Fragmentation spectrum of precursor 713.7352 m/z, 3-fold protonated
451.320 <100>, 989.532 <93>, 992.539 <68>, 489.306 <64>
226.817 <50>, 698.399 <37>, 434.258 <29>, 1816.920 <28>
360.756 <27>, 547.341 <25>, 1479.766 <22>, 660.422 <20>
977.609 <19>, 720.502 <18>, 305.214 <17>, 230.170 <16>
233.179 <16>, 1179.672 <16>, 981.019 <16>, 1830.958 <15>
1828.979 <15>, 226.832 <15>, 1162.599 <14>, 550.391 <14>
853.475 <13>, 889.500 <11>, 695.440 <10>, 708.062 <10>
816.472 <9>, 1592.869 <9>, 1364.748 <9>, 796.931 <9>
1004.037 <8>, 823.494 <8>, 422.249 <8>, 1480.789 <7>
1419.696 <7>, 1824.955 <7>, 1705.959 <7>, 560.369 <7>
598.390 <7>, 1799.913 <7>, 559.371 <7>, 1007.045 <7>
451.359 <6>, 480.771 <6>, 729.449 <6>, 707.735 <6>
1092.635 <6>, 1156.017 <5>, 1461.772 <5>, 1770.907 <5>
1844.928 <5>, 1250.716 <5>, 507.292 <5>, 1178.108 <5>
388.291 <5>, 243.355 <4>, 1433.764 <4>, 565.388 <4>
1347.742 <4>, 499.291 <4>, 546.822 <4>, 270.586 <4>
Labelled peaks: [(720.502, "y3+"), (360.756, "y3++"), (977.609, "y6+"), (489.306, "y6++"), (1092.635, "y7+"), (546.822, "y7++"), (1179.672, "y8+"), (1250.716, "y9+"), (1364.748, "y10+"), (1479.766, "y11+"), (1592.869, "y12+"), (796.931, "y12++"), (1705.959, "y13+"), (853.475, "y13++"), (434.258, "b1+"), (547.341, "b2+"), (660.422, "b3+"), (889.500, "b5+"), (1162.599, "b8+"), (1419.696, "b11+"), (1347.742, "y10-NH3+"), (1461.772, "y11-H2O+"), (707.735, "parent-H2O+++"), (708.062, "parent-NH3+++"), (305.214, "intact tag")]
Leading candidate: [TMTpro]-ELIS[Formyl]NASDAADK[TMTpro]LR - 0.85; alternatively another sequence or form - 0.15
Formula: C79[13C]14H157N21[15N]4O31 | Mass error: +0.4 ppm | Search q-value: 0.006 | Observed mass: 2138.184 Da

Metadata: Protease used: trypsin. The peptides were measured on Orbitrap Fusion Lumos.